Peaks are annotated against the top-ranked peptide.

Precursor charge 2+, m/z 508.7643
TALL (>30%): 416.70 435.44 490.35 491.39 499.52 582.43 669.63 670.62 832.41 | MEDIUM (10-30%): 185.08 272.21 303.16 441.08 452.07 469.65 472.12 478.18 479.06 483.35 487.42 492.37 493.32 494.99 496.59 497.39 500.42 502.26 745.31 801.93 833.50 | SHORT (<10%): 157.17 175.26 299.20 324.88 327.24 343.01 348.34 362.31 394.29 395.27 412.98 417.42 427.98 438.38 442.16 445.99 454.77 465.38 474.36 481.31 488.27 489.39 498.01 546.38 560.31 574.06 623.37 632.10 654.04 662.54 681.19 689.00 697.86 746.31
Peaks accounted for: {"y5": 669.63, "y6": 832.41, "prec-H2O²⁺": 499.52, "y3": 435.44, "y6²⁺": 416.70, "b5": 582.43, "b2": 185.08, "y2": 272.21, "b6": 745.31, "y6 isotope": 833.50, "b3": 348.34, "y1": 175.26, "y4-NH3": 489.39, "b6 isotope": 746.31}
Ranking:
1. LAYYAYPR	98%
Mods: none
Molecular formula: C50H69N11O12
Precursor neutral mass: 1015.514 Da
Stretches of unproven order: L1-A2, Y4-A5

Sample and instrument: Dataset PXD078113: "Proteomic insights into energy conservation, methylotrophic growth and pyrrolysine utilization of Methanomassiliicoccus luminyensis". The sample was taken from Methanomassiliicoccus luminyensis B10. Sample conditions: strain: B10 (DSM 25720); material: cell pellet; medium: Mpt1 medium with 16.7 mM trimethylamine; setting: anoxic batch culture, H2/CO2 80:20, 37 °C, dark; time: early exponential growth phase; extract: whole-cell protein, SDS-PAGE in-gel digest. The proteins underwent trypsin digestion. The fragmentation method was CID, and the measurements were made on LTQ Orbitrap. Low-resolution MS/MS; allow 0.5 m/z on fragment masses.